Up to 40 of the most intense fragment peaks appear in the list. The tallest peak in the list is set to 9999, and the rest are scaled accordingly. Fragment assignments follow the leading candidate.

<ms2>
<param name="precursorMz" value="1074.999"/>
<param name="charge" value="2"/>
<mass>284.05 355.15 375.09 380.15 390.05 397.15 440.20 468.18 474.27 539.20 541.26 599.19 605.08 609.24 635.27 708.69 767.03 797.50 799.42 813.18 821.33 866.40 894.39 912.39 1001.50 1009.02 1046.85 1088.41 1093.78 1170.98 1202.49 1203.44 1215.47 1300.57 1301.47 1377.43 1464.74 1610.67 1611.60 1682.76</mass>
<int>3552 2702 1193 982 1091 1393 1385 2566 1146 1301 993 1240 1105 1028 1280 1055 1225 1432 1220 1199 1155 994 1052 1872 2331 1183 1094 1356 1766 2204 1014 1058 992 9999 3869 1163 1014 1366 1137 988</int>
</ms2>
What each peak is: y7 797.50; y10 1203.44; y11 1300.57; y13 1610.67; b4 355.15; b5 468.18; b6 539.20; y8-17 894.39; a5 440.20; a8 821.33; y11+i 1301.47; y13+i 1611.60
Proposed peptides:
1. APADLAFYPYENYGATTER | 0.90
PTMs: none
Formula: C98H137N23O32
Monoisotopic mass: 2147.9800 Da
Explained intensity: 44%
Cleavages seen: 6 of 18
Order not shown by the fragments: A1-D4, F7-Y8, Y10-N12, Y13-R19

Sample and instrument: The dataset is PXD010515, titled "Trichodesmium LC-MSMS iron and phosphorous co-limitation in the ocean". The material is from Trichodesmium erythraeum IMS101. Sample conditions: strain: IMS101. Cleaved with trypsin. MS/MS acquired on Orbitrap Fusion. Fragments were measured at unit resolution, so match them within 0.5 m/z.